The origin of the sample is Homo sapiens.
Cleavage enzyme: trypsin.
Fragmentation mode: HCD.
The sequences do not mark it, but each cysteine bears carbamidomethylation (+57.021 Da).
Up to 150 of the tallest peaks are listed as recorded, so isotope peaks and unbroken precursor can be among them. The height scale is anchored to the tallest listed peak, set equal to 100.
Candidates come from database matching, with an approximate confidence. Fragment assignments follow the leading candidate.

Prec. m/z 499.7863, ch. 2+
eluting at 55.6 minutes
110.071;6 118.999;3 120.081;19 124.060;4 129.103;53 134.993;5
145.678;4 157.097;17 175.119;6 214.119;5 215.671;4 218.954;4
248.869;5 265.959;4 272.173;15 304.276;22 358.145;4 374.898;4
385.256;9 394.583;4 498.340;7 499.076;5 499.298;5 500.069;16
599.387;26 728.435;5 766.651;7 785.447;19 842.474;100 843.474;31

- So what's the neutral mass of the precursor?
  Using (m/z − 1.00728) × 2, the mass is 997.558 Da.

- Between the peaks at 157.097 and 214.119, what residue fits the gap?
  gap=57.022; residue=glycine (G); residue mass=57.021

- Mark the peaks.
  129.103: a1 | 157.097: b1 | 175.119: y1 | 214.119: b2 | 272.173: y2 | 385.256: y3 | 599.387: y5 | 728.435: y6 | 785.447: y7 | 842.474: y8 | 843.474: y8 13C

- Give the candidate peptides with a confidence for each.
  [+43.0058]-IGGETLLPR, probability 99%

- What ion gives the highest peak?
  At m/z 842.474: y8, corresponding to the last 8 residues (GGETLLPR), charge 1+.

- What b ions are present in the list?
  b1 and b2.

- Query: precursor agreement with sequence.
  A theoretical m/z of 499.7851 puts the error at +2.4 ppm.